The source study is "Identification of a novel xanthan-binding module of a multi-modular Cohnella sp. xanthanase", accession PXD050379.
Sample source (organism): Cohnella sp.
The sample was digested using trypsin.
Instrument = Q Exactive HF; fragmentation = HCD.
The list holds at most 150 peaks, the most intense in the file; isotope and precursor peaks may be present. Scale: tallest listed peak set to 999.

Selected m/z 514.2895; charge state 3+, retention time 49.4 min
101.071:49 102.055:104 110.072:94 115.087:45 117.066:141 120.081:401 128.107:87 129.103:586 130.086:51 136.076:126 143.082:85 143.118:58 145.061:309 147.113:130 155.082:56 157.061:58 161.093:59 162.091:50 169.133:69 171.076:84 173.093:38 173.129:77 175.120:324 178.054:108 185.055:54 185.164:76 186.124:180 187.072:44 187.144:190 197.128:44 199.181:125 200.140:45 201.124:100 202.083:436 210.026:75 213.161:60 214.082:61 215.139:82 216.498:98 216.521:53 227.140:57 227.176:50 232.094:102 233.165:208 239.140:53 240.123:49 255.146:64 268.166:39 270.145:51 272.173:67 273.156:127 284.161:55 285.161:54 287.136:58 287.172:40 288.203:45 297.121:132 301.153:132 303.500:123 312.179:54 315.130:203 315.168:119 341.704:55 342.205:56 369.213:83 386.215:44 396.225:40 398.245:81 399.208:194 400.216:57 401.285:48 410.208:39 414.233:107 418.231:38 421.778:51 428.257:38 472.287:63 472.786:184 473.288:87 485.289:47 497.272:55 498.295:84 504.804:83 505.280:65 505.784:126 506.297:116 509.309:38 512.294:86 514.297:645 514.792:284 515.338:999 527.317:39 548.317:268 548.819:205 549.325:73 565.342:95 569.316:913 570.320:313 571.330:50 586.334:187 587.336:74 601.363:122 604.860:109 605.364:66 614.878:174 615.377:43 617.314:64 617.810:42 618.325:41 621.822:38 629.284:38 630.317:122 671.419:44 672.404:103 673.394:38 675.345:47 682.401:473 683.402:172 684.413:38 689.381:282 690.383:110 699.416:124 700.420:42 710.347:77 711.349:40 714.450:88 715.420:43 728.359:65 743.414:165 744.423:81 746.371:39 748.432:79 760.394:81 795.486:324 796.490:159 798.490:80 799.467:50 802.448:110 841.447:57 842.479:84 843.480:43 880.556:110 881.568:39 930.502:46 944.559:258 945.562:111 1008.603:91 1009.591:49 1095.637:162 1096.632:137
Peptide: SGSTISGGVLLGLSHR, confident, 99%
PTMs: none | Chemical formula: C65H113N21O22 | Calculated mass: 1539.8369 Da | Protein match: Undecaprenyl-diphosphatase (uppP, A0ABT6TT93) | Precursor neutral mass: 1539.847 Da
Peak identities:
175.12,y1+
312.18,y2+
399.21,y3+
512.29,y4+
569.32,y5+
285.16,y5++
682.40,y6+
341.70,y6++
795.49,y7+
398.25,y7++
1008.60,y10+
504.80,y10++
1095.64,y11+
548.32,y11++
604.86,y12++
145.06,b2+
232.09,b3+
746.37,b9+
214.08,b3-H2O+
315.13,b4-H2O+
629.28,b8-H2O+
728.36,b9-H2O+
841.45,b10-H2O+
117.07,a2+
202.08,int(SGG)
301.15,int(SGGV)
315.17,int(ISGG)
110.07,immonium H
548.82,y11++ 13C
549.33,y11++ 13C2
570.32,y5+ 13C
605.36,y12++ 13C
683.40,y6+ 13C
796.49,y7+ 13C
1096.63,y11+ 13C